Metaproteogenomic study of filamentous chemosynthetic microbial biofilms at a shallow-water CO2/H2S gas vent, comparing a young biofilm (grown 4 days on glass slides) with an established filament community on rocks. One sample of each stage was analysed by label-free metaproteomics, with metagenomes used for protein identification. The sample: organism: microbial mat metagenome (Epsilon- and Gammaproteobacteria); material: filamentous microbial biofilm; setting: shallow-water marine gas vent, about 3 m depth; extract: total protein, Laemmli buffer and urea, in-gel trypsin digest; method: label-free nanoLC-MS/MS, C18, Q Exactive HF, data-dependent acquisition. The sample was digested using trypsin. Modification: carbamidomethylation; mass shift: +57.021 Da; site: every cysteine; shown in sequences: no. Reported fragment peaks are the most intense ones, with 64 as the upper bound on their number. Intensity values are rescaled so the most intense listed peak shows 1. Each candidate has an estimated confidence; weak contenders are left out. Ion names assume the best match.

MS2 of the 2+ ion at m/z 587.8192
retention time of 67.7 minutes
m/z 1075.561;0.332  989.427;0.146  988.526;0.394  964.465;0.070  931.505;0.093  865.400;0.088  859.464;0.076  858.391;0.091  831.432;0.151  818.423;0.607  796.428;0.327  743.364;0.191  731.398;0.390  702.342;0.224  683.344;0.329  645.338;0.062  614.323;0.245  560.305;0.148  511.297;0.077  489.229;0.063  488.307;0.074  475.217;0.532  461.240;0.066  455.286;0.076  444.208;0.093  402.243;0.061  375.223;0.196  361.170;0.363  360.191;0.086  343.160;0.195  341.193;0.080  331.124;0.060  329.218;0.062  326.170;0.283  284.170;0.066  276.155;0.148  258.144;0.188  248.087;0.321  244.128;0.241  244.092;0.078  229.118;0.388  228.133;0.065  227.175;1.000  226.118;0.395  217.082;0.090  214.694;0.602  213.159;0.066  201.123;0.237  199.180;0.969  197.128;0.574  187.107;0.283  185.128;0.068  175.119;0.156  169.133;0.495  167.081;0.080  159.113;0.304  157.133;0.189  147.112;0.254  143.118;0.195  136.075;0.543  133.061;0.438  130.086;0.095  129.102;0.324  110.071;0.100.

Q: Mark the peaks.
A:
ion	m/z
y7	818.423
b3-H2O	226.118
y9	988.526
y6	731.398
y10	1075.561
y1-H2O	129.102
a2	159.113
b2	187.107
y1	147.112
b3	244.128
y3	375.223
y2-H2O	258.144
y2	276.155
y1-NH3	130.086
y8	931.505
int. LSNE	444.208
y4	488.307
int. SNE	331.124

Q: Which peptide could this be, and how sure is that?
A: VSGLSNEIVEK
Assignment confidence: 99%
Likely co-fragmented peptide: SASDKNVYVIGDAVGHK [z=3] - y2 284.170, y3 341.193, b5 489.229, y5 511.297, y7 683.344, b7 702.342, y8 796.428, b8 865.400, b9 964.465